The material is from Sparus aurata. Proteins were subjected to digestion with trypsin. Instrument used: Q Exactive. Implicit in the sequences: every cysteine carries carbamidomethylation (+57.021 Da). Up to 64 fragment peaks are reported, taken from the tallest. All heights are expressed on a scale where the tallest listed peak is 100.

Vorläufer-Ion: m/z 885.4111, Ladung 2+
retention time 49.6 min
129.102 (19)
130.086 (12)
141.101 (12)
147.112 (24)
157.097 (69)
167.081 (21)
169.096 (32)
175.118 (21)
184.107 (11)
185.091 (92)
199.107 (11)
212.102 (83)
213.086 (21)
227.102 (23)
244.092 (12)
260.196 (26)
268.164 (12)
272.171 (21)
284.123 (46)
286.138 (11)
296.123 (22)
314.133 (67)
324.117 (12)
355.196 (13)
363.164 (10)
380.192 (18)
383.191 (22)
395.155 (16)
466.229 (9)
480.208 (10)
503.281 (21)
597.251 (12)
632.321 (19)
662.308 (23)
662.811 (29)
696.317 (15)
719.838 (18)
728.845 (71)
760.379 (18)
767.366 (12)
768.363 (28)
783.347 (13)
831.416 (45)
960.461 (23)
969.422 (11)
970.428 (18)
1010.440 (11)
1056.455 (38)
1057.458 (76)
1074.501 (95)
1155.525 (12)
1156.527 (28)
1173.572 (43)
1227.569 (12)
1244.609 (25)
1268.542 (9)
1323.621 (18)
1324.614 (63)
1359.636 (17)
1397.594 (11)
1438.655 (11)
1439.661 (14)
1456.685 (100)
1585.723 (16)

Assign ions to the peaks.
mz,ion
147.11,y1 +K
260.20,y2 +L
503.28,y4 +NE
632.32,y5 +E
760.38,y6 +Q
831.42,y7 +A
960.46,y8 +E
1074.50,y9 +N
1173.57,y10 +V
1244.61,y11 +A
1359.64,y12 +D
1456.69,y13 +P
728.85,y13^2+
1585.72,y14 +E
185.09,b2 +SP
314.13,b3 +E
597.25,b6 +PDA
696.32,b7 +V
1010.44,b10 +NEA
129.10,y1-18
130.09,y1-17
1439.66,y13-17
719.84,y13-18^2+
167.08,b2-18
296.12,b3-18
157.10,a2
286.14,a3
199.11,internal PE-28
213.09,internal PD
227.10,internal PE
244.09,internal NE
284.12,internal PDA
383.19,internal PDAV

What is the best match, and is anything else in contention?
SPEPDAVNEAQENELK
ID confidence: 99%
Further peaks fit a co-eluting peptide: MTPNPAVSSDSDVQYR (2+, m/z 883.91): y1 175.12, y6 767.37, y8 969.42, y9 1056.46, y10 1155.53, y12 1323.62